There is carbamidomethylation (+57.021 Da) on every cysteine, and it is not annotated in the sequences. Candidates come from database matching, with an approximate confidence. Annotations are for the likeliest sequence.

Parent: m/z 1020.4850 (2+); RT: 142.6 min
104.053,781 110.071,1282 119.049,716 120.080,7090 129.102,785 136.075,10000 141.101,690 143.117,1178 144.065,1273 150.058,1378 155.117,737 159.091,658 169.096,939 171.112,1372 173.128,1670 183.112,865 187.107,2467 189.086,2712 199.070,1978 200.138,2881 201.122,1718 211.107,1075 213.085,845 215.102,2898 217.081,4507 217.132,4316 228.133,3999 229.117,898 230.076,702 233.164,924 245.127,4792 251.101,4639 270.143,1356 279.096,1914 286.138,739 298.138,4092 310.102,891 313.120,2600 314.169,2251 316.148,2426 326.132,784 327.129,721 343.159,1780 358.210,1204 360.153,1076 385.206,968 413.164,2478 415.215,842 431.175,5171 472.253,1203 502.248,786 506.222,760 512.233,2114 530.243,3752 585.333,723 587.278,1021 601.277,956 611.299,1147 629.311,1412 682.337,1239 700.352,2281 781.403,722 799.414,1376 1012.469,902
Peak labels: 150.058 (y1) | 313.120 (y2) | 1012.469 (y8) | 217.081 (b2) | 316.148 (b3) | 431.175 (b4) | 530.243 (b5) | 629.311 (b6) | 700.352 (b7) | 799.414 (b8) | 199.070 (b2-H2O) | 298.138 (b3-H2O) | 413.164 (b4-H2O) | 512.233 (b5-H2O) | 611.299 (b6-H2O) | 682.337 (b7-H2O) | 781.403 (b8-H2O) | 189.086 (a2) | 502.248 (a5) | 143.117 (int. VA-CO) | 171.112 (int. VA) | 173.128 (int. TV-CO) | 183.112 (int. TV-H2O) | 187.107 (int. VD-CO) | 200.138 (int. IN-CO) | 201.122 (int. TV) | 213.085 (int. DP) | 215.102 (int. VD) | 217.132 (int. PF-CO) | 228.133 (int. IN) | 229.117 (int. ID) | 230.076 (int. ND) | 245.127 (int. PF) | 251.101 (int. DY-CO) | 279.096 (int. DY) | 314.169 (int. VDV) | 327.129 (int. NDP) | 343.159 (int. NID) | 358.210 (int. PFI) | 360.153 (int. DPF) | 385.206 (int. DVVA) | 415.215 (int. TVDV) | 472.253 (int. PFIN) | 506.222 (int. NIDY) | 585.333 (int. PFINI) | 104.053 (imm M) | 120.080 (imm F) | 136.075 (imm Y)
Call: DTVDVVAVNDPFINIDYM (99%)
Matched intensity: 88% | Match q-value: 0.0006

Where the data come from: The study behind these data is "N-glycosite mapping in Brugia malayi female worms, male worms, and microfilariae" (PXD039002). Organism: Brugia malayi. Sample conditions: material: microfilariae; time: microfilariae; treatment: PNGase F deglycosylation in 18O water; extract: total tryptic peptides (no enrichment). Proteins were digested with trypsin. The mass spectrometer used was Q Exactive, with HCD as the fragmentation method.